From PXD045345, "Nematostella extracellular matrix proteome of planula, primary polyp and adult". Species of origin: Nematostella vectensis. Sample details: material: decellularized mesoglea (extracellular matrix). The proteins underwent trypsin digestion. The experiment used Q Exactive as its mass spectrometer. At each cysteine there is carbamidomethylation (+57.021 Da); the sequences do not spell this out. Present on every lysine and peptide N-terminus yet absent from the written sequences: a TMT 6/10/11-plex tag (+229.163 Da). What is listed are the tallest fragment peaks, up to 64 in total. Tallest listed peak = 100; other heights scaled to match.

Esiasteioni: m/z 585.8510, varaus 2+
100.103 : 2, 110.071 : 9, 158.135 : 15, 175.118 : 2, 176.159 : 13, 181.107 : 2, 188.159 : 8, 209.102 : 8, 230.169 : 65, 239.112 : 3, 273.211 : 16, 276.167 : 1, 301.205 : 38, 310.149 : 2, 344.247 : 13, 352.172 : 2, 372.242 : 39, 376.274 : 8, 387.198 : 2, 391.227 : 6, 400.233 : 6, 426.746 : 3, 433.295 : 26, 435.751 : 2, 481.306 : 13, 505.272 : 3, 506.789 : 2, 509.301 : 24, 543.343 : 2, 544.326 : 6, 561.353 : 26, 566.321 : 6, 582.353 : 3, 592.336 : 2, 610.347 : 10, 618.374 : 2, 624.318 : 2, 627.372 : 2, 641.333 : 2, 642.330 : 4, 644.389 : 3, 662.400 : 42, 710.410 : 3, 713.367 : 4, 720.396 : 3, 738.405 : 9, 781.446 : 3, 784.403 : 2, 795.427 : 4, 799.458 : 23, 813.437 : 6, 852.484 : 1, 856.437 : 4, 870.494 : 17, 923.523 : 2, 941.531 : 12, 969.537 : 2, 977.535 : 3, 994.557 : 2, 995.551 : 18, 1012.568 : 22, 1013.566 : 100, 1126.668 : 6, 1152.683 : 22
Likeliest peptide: AAHTQGK
Probability: 99%
Elemental formula: C45[13C]8H89N13[15N]2O14
Error: -4.1 ppm
Explained intensity: 62%
Cleavages seen: 6 of 6
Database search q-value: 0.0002
Measured neutral mass: 1169.687 Da
Order taken from the database: none
Peaks accounted for: 110.071 -> imm H, 181.107 -> internal-AH-CO, 209.102 -> internal-AH, 230.169 -> whole tag, 239.112 -> internal-HT, 273.211 -> a1, 301.205 -> b1, 310.149 -> internal-AHT, 344.247 -> a2, 372.242 -> b2, 376.274 -> y1, 391.227 -> y5-H2O++, 400.233 -> y5++, 426.746 -> y6-H2O++, 433.295 -> y2, 435.751 -> y6++, 481.306 -> a3, 509.301 -> b3, 543.343 -> y3-H2O, 544.326 -> y3-NH3, 561.353 -> y3, 582.353 -> a4, 592.336 -> b4-H2O, 610.347 -> b4, 644.389 -> y4-H2O, 662.400 -> y4, 710.410 -> a5, 720.396 -> b5-H2O, 738.405 -> b5, 781.446 -> y5-H2O, 795.427 -> b6, 799.458 -> y5, 852.484 -> y6-H2O, 870.494 -> y6